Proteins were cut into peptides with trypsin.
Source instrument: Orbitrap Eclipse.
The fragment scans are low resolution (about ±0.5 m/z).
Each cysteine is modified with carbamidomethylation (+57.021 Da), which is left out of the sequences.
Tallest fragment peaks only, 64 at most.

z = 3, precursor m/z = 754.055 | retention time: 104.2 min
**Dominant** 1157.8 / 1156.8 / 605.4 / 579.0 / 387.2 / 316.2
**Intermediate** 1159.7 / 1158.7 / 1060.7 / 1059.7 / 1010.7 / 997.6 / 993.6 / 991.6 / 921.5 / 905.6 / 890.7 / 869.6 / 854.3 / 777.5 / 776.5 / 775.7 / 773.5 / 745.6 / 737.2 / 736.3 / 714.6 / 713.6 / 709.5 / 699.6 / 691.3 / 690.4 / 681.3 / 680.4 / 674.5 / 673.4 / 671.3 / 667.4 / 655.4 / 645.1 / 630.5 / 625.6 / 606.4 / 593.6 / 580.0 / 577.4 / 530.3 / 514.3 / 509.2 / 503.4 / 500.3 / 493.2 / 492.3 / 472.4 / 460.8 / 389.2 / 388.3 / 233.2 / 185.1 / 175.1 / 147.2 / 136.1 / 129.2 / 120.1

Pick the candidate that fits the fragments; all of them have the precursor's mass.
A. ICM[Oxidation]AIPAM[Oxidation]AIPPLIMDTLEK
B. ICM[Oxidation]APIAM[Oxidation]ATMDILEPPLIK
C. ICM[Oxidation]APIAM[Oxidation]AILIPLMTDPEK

Option A. Number of matched b and y ions: 13 for A, 6 for B and 8 for C.

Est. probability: 99%
Matched peaks: 129.2 y1-H2O, 147.2 y1, 387.2 b7(2+), 472.4 y4-H2O, 492.3 b4, 579.0 y10(2+), 605.4 y5 or b5, 671.3 y12(2+), 773.5 b7, 991.6 b9, 1059.7 y9, 1060.7 y9 M+1, 1156.8 y10, 1157.8 y10 M+1